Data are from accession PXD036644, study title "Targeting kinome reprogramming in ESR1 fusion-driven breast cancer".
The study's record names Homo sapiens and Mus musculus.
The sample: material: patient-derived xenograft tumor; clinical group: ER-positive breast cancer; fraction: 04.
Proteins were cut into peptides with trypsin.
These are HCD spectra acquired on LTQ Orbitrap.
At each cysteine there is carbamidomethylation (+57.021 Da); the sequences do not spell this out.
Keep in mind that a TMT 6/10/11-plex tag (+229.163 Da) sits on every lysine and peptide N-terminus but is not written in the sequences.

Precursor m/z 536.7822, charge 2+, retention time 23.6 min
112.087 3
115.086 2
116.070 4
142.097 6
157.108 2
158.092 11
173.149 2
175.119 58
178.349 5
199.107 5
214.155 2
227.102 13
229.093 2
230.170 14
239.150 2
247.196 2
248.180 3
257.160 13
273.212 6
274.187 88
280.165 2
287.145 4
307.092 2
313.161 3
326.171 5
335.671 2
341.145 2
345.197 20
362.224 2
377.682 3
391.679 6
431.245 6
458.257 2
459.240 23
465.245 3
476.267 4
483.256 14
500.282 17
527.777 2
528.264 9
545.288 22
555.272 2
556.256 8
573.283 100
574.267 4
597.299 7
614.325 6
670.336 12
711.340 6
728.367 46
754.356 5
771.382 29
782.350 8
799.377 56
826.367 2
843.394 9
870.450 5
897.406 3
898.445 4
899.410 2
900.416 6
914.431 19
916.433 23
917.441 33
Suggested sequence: DNNPEVR
Estimated confidence: very strong, 99%
Modifications: only the fixed ones; Molecular formula: C41[13C]4H74N13[15N]O16; Mass error: -1.2 ppm; Backbone bonds with an ion: 6 of 6; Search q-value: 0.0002; Neutral mass: 1071.550 Da
Peak assignments: 175.119 -> y1 | 274.187 -> y2 | 500.282 -> y4 | 614.325 -> y5 | 728.367 -> y6 | 345.197 -> b1 | 459.240 -> b2 | 573.283 -> b3 | 670.336 -> b4 | 799.377 -> b5 | 898.445 -> b6 | 157.108 -> y1-H2O | 158.092 -> y1-NH3 | 257.160 -> y2-NH3 | 483.256 -> y4-NH3 | 597.299 -> y5-NH3 | 711.340 -> y6-NH3 | 555.272 -> b3-H2O | 556.256 -> b3-NH3 | 782.350 -> b5-NH3 | 431.245 -> a2 | 545.288 -> a3 | 771.382 -> a5 | 870.450 -> a6 | 527.777 -> parent-H2O^2 | 528.264 -> parent-NH3^2 | 199.107 -> internal-PE-CO | 227.102 -> internal-PE | 229.093 -> internal-NN | 326.171 -> internal-PEV | 341.145 -> internal-NPE | 112.087 -> imm. R-NH3 | 230.170 -> whole tag